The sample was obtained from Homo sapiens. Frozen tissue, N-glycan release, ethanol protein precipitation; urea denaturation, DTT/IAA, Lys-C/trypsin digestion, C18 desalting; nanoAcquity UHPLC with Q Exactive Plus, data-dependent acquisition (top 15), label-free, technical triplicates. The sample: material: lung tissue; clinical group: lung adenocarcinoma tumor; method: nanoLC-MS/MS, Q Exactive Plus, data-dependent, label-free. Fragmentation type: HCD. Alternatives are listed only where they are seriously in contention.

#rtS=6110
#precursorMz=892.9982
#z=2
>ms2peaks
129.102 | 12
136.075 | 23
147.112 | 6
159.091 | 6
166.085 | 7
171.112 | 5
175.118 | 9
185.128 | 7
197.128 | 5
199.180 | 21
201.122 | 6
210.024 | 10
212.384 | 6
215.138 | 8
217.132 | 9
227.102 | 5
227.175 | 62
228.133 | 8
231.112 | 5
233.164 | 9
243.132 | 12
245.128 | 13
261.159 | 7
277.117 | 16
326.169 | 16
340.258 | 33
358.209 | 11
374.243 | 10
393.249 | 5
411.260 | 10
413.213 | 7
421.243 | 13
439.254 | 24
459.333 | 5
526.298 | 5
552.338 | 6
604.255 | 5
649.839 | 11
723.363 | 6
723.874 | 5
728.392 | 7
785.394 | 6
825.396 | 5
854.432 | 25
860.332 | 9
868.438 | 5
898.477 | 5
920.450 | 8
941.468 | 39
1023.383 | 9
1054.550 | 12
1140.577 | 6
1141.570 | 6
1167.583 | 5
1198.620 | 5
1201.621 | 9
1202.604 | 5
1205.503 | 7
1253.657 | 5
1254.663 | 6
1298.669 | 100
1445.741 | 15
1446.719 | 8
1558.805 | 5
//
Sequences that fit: {"LLLFPFLSPQRDPEI": "very strong"}
Monoisotopic mass: 1783.9873 Da | Intensity explained: 55% | Cleavages seen: 7 of 14 | Protein: Prostacyclin synthase (PTGIS, Q16647) | Position in protein: 383-397 | Neutral mass: 1783.982 Da
Matched peaks:
199.180	a2
201.122	int LS
217.132	int FP-CO
227.102	int PE
227.175	b2
233.164	int LF-CO
243.132	y2-H2O
245.128	int FP
261.159	int LF
340.258	b3
358.209	int LFP
374.243	int LLF
649.839	y11^2+
854.432	y7
941.468	y8
1054.550	y9
1201.621	y10
1298.669	y11
1445.741	y12
1558.805	y13